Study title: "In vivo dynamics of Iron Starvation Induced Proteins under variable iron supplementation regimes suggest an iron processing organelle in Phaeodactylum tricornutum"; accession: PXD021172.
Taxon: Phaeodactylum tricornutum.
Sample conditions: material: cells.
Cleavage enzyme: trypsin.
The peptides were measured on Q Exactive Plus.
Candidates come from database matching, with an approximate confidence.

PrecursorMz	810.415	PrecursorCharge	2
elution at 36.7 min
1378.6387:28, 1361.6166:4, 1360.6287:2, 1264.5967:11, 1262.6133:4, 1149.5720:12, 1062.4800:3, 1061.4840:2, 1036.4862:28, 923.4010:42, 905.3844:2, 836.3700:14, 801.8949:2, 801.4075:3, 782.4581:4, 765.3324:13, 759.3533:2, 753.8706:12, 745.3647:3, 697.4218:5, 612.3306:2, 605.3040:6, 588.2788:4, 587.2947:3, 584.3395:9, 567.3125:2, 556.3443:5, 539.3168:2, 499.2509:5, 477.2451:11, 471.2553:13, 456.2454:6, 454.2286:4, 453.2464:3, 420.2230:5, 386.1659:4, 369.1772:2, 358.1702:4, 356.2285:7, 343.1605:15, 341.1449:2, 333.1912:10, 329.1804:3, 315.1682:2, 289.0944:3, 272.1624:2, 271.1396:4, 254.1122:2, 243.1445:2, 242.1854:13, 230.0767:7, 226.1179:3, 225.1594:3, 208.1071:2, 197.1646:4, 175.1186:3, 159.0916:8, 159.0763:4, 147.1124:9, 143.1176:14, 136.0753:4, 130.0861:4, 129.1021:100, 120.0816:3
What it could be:
1. IKNDLLSAC[Carbamidomethyl]QGSWK: 99%
Molecular formula: C70H114N20O22S
Calculated monoisotopic mass: 1618.8137 Da
Explained intensity: 85%
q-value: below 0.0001
Organism: Phaeodactylum tricornutum
Order taken from the database: none
Assigned peaks: 129.1021 [y1-H2O], 923.4010 [y8], 1036.4862 [y9], 1378.6387 [y12], 343.1605 [internal-NDL], 836.3700 [y7], 765.3324 [y6], 242.1854 [b2], 471.2553 [b4], 1149.5720 [y10], 753.8706 [y13^2], 477.2451 [y4], 1264.5967 [y11], 333.1912 [y2], 584.3395 [b5], 147.1124 [y1], 159.0916 [Imm-W], 230.0767 [internal-ND], 356.2285 [b3], 605.3040 [y5], 456.2454 [internal-NDLL], 697.4218 [b6], 420.2230 [y3], 556.3443 [a5], 159.0763 [internal-SA], 130.0861 [y1-NH3], 1361.6166 [y12-NH3], 454.2286 [b4-NH3], 588.2788 [y5-NH3], 358.1702 [internal-KND], 225.1594 [b2-NH3], 289.0944 [internal-C[Carbamidomethyl]Q], 801.4075 [precursor-H2O^2], 587.2947 [y5-H2O], 453.2464 [b4-H2O], 567.3125 [b5-NH3], 905.3844 [y8-H2O], 801.8949 [precursor-NH3^2], 243.1445 [internal-KN], 1360.6287 [y12-H2O], 272.1624 [internal-LSA]